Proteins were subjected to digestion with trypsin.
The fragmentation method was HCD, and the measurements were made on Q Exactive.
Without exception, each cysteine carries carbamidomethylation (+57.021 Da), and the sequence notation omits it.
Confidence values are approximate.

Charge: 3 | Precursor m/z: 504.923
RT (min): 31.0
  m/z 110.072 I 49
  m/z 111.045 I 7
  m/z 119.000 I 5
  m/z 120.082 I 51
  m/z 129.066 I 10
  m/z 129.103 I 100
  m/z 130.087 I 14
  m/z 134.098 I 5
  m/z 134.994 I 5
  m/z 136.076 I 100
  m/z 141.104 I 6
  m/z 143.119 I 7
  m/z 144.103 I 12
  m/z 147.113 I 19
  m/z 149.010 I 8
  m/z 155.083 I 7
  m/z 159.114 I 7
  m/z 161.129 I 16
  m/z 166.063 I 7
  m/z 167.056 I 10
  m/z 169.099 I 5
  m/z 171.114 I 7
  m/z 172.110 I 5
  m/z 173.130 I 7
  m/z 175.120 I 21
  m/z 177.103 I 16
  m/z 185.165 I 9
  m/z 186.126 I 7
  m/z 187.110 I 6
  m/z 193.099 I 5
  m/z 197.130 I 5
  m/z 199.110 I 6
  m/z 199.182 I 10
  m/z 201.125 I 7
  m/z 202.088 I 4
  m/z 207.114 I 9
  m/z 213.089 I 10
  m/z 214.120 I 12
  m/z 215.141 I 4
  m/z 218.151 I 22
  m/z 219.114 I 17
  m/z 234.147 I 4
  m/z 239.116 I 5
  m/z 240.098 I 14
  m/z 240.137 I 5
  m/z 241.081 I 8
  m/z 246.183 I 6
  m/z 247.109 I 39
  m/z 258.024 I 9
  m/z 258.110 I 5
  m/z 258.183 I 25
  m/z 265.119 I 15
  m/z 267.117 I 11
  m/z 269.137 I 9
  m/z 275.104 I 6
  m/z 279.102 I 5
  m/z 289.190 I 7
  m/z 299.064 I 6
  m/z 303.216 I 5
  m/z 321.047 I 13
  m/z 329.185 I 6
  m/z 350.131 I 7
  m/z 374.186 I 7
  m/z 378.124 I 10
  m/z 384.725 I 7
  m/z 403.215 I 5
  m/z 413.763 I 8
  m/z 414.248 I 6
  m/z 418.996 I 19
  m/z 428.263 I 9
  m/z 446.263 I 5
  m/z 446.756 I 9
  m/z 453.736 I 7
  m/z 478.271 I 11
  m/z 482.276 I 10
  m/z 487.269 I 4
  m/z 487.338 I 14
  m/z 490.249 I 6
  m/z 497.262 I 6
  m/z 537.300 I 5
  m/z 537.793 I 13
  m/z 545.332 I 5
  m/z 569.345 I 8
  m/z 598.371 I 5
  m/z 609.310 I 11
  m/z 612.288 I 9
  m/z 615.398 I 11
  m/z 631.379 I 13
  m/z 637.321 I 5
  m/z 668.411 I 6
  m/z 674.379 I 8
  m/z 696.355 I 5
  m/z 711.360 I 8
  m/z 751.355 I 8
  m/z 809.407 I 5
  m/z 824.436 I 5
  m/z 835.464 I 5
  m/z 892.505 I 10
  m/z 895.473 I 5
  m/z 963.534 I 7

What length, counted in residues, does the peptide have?
Length: 13 residues.

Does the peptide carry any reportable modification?
Nope.

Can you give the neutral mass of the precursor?
1511.747 Da, the result of (m/z minus 1.00728) times 3.

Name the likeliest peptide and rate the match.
{"EYEQAGGYQALRK": 0.99}

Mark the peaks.
y(1)	147.113
y(2)	303.216
y(4)	487.338
y(5)	615.398
y(8)	892.505
y(8) 2+	446.756
y(9)	963.534
y(9) 2+	482.276
y(1)-H2O	129.103
y(1)-NH3	130.087
y(5)-NH3	598.371
y(10)-NH3 2+	537.793
b(2)-H2O	275.104
a(2)	265.119
immonium Y	136.076

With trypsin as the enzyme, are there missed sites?
Yes, 1: after R12.

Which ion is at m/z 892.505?
You are looking at y(8) at m/z 892.505, which corresponds to the last 8 residues (GGYQALRK), charge 1+.